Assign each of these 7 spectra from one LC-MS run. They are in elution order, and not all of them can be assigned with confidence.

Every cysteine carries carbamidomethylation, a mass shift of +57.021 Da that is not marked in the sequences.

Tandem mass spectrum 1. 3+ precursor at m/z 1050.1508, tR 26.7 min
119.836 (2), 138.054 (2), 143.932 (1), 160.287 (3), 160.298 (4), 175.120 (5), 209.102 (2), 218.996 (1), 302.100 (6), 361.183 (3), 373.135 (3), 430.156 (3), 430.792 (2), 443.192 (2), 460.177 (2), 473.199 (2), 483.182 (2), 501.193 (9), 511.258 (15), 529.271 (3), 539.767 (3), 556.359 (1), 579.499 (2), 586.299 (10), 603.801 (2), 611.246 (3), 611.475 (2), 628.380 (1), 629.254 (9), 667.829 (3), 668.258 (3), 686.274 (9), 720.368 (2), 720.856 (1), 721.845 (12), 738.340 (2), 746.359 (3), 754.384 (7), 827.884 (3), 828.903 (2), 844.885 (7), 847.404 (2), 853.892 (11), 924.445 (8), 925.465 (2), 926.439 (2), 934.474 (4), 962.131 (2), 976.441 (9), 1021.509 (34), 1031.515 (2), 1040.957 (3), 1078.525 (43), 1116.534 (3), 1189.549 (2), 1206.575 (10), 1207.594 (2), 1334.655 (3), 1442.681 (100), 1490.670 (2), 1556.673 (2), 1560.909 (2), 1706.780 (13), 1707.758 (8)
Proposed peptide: NRLDIFCCVRGAEDGTSVQASESCLFR isolated at M+1
Assignment confidence: toss-up, 55%
Other possibilities: something else [toss-up, 45%]
What each peak is: {"y1": 175.12, "b10": 1334.66, "b10 2+": 667.83, "b14": 1706.78, "b14 2+": 853.89, "b17 2+": 976.44, "b14-H2O 2+": 844.89}

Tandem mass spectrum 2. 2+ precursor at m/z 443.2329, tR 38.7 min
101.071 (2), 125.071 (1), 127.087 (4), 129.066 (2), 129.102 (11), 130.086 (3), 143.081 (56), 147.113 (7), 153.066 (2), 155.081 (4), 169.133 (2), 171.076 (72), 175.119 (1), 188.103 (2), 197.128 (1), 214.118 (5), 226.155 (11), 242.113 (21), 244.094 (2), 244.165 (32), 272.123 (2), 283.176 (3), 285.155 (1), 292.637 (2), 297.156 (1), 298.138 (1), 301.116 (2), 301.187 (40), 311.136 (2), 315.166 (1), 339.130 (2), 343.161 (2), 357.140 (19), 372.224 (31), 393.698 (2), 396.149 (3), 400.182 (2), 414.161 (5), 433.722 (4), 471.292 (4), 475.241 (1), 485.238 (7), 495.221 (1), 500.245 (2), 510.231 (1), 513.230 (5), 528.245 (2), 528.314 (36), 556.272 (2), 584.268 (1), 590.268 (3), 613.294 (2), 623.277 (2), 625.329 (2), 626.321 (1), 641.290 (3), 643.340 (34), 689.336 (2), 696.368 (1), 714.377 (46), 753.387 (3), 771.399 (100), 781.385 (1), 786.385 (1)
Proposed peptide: not identified

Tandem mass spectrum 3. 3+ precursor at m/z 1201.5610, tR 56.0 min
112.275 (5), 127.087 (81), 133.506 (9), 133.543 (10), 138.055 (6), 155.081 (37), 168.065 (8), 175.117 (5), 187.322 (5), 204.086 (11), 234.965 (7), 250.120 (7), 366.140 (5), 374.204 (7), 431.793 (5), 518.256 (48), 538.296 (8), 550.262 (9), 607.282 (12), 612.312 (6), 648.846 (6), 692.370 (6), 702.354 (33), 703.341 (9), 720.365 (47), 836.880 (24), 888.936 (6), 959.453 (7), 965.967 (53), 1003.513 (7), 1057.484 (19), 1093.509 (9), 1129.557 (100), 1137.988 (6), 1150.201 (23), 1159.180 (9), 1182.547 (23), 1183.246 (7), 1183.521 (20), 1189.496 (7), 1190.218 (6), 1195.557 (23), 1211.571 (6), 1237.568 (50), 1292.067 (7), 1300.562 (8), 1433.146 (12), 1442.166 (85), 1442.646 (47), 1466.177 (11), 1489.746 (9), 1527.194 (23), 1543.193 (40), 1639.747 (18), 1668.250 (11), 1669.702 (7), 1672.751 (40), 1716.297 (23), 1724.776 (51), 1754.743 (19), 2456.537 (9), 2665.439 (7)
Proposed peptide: GPP(ox)GPQGLP(ox)GLAGTAGEP(ox)GRDGNP(ox)GSDGLP(ox)GRDGSP(ox)GGK
Assignment confidence: toss-up, 40%
Other possibilities: something else [toss-up, 60%]
What each peak is: {"y4": 374.20, "y6": 518.26, "y10": 959.45, "y12": 1129.56, "y18": 1672.75, "y18 2+": 836.88, "y22 2+": 1057.48, "y28 2+": 1300.56, "y31 2+": 1442.17, "y33 2+": 1527.19, "y35 2+": 1639.75, "y36 2+": 1668.25, "y37 2+": 1724.78, "y37 3+": 1150.20, "y38 3+": 1182.55, "b2": 155.08, "b6": 550.26, "b7": 607.28, "b8": 720.37, "b11": 1003.51, "b17": 1489.75, "b21 2+": 965.97, "b27 2+": 1237.57, "b33 2+": 1543.19, "y28-NH3 2+": 1292.07, "y31-H2O 2+": 1433.15, "y37-NH3 2+": 1716.30, "b3-H2O": 250.12, "b8-H2O": 702.35, "b8-NH3": 703.34, "a2": 127.09, "a8": 692.37, "precursor-H2O 3+": 1195.56}

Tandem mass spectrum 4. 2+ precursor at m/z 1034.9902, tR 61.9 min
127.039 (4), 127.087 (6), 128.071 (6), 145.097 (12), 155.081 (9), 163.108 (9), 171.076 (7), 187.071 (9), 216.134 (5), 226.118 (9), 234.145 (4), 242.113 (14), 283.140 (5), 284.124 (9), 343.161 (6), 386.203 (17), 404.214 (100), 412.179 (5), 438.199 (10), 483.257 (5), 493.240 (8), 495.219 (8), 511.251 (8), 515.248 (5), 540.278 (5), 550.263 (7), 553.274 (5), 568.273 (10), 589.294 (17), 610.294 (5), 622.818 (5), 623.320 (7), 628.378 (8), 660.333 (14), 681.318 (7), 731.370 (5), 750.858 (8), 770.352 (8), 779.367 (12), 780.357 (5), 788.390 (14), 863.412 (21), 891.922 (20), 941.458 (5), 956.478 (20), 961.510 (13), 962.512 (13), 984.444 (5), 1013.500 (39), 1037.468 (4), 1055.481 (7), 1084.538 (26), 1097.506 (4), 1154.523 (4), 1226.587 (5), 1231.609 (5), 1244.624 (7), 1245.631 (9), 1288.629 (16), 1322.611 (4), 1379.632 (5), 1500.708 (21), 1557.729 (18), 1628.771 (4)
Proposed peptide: APGAAAPSSGPGPCAAARESER isolated at M+2
Assignment confidence: toss-up, 60%
Other possibilities: something else [toss-up, 40%]
What each peak is: {"y16": 1628.77, "b3": 226.12, "b8": 623.32}

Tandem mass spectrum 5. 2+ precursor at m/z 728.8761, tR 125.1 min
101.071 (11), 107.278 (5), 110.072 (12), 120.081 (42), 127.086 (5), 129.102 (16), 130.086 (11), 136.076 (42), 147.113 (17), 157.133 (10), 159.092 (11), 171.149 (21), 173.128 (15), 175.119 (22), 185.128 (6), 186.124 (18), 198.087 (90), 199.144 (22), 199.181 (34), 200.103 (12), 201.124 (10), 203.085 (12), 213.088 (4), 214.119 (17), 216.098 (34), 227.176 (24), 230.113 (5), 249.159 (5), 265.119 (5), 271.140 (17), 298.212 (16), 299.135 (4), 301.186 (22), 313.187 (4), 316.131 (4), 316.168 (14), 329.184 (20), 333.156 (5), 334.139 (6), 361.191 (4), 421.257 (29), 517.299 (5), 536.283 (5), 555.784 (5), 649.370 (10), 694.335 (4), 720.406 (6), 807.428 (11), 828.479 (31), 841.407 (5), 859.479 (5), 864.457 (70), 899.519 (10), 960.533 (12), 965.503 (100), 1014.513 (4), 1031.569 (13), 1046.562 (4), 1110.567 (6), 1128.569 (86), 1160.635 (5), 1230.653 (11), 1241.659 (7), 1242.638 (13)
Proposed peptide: GSALYTGSALDFVR
Assignment confidence: near certain, 99%
PTMs: none | Molecular formula: C65H101N17O21 | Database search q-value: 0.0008 | Organism: Homo sapiens
What each peak is: {"y1": 175.12, "y3": 421.26, "y4": 536.28, "y5": 649.37, "y6": 720.41, "y7": 807.43, "y8": 864.46, "y9": 965.50, "y10": 1128.57, "y11": 1241.66, "b3": 216.10, "b4": 329.18, "y10-H2O": 1110.57, "y10-H2O 2+": 555.78, "b3-H2O": 198.09, "a4": 301.19, "internal AL-CO": 157.13, "internal AL": 185.13, "internal YT": 265.12, "immonium F": 120.08, "immonium Y": 136.08}

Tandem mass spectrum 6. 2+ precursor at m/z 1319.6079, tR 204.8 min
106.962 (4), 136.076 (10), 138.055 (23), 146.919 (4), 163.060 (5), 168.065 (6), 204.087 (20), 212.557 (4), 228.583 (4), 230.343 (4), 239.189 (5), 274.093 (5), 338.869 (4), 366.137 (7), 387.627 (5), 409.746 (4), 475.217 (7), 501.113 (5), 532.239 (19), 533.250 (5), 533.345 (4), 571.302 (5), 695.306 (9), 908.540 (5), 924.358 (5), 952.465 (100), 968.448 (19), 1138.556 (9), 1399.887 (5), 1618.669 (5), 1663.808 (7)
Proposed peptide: FEPTGVGHLETLHMAMSWQDHGR isolated at M+2
Assignment confidence: toss-up, 50%
Other possibilities: FEPTGVGHLETLHMAMSWQ(deam)DHGR isolated at M+1 [long shot, 10%]; something else [toss-up, 40%]
Deamidation and a 13C precursor both add about 1 Da.
What each peak is (best match): {"b4": 475.22, "b5": 532.24}

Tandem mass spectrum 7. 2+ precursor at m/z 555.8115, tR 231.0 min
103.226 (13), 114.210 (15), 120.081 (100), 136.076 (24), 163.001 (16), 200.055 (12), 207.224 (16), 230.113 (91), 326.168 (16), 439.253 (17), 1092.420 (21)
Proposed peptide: no peptide assigned

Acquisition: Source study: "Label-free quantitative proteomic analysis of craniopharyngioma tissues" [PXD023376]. Species sampled: Homo sapiens. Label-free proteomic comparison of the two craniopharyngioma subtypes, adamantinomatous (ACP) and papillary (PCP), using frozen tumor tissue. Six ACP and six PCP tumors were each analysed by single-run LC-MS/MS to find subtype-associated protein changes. The sample: material: tumor tissue; clinical group: papillary craniopharyngioma. Protein cleavage by trypsin. Instrument used: Q Exactive Plus. Fragmentation used: HCD.